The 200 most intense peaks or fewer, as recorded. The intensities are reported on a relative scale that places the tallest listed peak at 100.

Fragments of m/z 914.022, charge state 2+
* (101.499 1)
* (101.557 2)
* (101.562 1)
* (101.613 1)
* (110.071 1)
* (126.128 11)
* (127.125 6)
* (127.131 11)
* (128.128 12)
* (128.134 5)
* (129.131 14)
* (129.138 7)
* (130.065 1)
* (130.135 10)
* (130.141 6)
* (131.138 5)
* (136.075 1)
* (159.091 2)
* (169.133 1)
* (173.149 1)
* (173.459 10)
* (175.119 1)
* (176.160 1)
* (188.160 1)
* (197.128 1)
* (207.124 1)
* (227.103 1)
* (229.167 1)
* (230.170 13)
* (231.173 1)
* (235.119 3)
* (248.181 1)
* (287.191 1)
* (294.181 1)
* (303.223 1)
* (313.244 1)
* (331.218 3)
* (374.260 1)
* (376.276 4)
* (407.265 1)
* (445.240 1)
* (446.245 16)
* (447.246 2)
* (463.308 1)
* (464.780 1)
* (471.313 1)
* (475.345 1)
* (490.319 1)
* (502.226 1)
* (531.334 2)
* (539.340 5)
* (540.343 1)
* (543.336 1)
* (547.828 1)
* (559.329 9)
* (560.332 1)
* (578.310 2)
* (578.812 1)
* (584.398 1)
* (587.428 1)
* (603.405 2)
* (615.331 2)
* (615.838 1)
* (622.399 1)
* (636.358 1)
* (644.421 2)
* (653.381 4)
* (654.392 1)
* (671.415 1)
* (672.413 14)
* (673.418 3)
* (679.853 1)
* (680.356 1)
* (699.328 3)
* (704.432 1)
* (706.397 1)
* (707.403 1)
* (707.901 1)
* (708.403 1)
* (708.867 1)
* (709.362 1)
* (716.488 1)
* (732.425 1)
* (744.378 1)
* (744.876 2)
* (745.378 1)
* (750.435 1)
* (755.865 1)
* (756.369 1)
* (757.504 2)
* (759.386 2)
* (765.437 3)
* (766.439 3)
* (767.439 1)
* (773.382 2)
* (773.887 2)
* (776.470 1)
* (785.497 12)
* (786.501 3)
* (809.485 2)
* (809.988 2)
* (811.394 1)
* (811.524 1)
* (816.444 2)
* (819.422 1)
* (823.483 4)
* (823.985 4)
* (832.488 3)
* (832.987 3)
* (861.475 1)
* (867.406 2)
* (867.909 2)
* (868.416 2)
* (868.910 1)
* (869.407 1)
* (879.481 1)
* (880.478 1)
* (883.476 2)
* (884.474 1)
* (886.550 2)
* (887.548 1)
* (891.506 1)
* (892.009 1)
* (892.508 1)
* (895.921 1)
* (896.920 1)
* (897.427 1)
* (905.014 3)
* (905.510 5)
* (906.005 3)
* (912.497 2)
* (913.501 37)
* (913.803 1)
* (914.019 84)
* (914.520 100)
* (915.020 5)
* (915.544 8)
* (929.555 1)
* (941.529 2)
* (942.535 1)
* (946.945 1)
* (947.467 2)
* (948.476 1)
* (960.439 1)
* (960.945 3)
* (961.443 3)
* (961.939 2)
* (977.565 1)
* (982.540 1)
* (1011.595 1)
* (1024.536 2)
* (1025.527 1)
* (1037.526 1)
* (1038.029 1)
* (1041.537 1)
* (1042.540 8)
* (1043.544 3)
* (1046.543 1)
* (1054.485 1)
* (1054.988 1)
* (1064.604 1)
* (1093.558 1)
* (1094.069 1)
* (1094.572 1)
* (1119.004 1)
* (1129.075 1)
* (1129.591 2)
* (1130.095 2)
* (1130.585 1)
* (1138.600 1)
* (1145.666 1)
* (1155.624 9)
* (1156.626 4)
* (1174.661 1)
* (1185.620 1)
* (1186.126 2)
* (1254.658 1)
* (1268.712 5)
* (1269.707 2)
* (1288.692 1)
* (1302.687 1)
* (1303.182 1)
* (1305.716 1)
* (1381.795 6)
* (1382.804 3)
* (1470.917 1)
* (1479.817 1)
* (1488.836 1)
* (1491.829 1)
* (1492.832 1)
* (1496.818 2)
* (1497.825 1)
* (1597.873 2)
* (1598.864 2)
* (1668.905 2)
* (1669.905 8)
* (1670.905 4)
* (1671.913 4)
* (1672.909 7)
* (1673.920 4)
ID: (tmt)-TDLLLEPYNK(tmt)Y
Estimated confidence: 0.90
Competing matches: (tmt)-TDLLLPEYNK(tmt)Y [0.10]
The order of two neighbouring residues is in doubt.
PTMs: a TMT 6/10/11-plex tag on the N-terminus and a TMT 6/10/11-plex tag on K10 | Share of listed intensity explained: 64% | Bonds covered: 9 of 10 | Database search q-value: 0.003 | Protein: Myosin-9 (MYH9, P35579) | Position in protein: 290-300 | Species: Homo sapiens | Cleavage: one end was not made by the enzyme | Residues the ladder does not order: E6-P7
Identified fragments (first sequence):
mz,ion
126.13,tag reporter
127.13,tag reporter
127.13,tag reporter
128.13,tag reporter
128.13,tag reporter
129.13,tag reporter
129.14,tag reporter
130.14,tag reporter
130.14,tag reporter
131.14,tag reporter
136.08,immonium Y
227.10,internal EP
230.17,whole tag
231.17,whole tag M+1
303.22,a1
331.22,b1
446.25,b2
447.25,b2 M+1
531.33,a3
539.34,y2
540.34,y2 M+1
559.33,b3
560.33,b3 M+1
578.31,y7++
578.81,y7++ M+1
636.36,y3-NH3
644.42,a4
653.38,y3
672.41,b4
673.42,b4 M+1
732.43,internal PYNK(tmt)
757.50,a5
785.50,b5
786.50,b5 M+1
816.44,y4
823.48,b10++
823.99,b10++ M+1
905.01,precursor-H2O++
905.51,precursor-NH3++
906.01,precursor-NH3++ M+1
914.02,precursor++
914.52,precursor++ M+1
915.02,precursor++ M+2
1011.60,b7
1024.54,y6-H2O
1042.54,y6
1043.54,y6 M+1
1138.60,y7-NH3
1155.62,y7
1156.63,y7 M+1
1174.66,b8
1268.71,y8
1269.71,y8 M+1
1288.69,b9
1381.80,y9
1382.80,y9 M+1
1496.82,y10
1497.83,y10 M+1

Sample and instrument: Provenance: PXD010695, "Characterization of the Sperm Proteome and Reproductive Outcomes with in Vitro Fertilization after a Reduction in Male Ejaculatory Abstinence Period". The sample analysed here came from Homo sapiens. Conditions of this sample: material: sperm from semen; clinical group: normal. Proteolysis: trypsin. Spectra were recorded on Orbitrap Fusion using HCD fragmentation.